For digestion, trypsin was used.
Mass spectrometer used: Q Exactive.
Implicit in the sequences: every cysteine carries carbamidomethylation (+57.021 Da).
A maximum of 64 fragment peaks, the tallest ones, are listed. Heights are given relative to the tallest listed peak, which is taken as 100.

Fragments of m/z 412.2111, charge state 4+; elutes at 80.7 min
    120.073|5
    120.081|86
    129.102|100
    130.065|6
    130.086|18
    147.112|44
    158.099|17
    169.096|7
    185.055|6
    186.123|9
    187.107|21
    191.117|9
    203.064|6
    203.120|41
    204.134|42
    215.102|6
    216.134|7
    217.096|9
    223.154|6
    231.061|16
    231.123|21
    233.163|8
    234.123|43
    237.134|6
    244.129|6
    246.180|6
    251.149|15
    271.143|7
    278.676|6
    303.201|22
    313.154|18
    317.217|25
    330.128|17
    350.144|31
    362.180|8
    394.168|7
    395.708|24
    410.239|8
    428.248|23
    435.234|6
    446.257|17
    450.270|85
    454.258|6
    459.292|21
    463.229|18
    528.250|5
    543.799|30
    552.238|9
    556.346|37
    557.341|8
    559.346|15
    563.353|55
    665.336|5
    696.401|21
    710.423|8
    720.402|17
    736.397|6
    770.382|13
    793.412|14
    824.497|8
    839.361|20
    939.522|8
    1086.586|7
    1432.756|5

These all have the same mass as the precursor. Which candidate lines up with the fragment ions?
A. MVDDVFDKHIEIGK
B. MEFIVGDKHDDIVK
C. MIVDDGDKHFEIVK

MVDDVFDKHIEIGK, listed as A. Matched b and y ions by option: 10 for A, 2 for B and 2 for C.

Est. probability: 99%
Interpreted peaks: {"F immonium": 120.081, "y1-H2O": 129.102, "y1-NH3": 130.086, "y1": 147.112, "y2-H2O": 186.123, "y2-NH3": 187.107, "a2": 203.120, "y2": 204.134, "y3": 317.217, "int. VDD": 330.128, "y4-H2O": 428.248, "y4": 446.257, "y9(2+)": 543.799, "y5": 559.346, "y6": 696.401, "y7": 824.497, "y8": 939.522, "y9": 1086.586}